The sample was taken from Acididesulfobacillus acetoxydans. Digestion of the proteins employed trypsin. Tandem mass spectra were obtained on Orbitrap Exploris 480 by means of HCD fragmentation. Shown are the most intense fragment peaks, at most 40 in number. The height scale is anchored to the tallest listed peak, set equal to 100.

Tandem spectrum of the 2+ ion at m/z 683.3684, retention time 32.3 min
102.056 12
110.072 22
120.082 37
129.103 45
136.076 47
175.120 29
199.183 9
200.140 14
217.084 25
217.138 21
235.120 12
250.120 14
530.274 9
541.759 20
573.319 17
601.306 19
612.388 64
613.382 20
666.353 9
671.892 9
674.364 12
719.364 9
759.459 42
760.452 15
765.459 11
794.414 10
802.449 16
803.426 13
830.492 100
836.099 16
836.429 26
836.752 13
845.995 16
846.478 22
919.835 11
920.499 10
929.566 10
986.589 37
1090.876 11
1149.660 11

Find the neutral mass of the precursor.
Evaluating 2 × (m/z − 1.00728) gives 1364.722 Da.

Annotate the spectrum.
102.056 [imm. E], 120.082 [imm. F], 136.076 [imm. Y], 175.120 [y1], 217.084 [b2], 612.388 [y6], 674.364 [parent-18(2+)], 759.459 [y7], 830.492 [y8], 929.566 [y9], 986.589 [y10], 1149.660 [y11]

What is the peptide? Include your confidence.
- SEYGVAFPALVGR, probability 0.99

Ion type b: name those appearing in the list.
b2.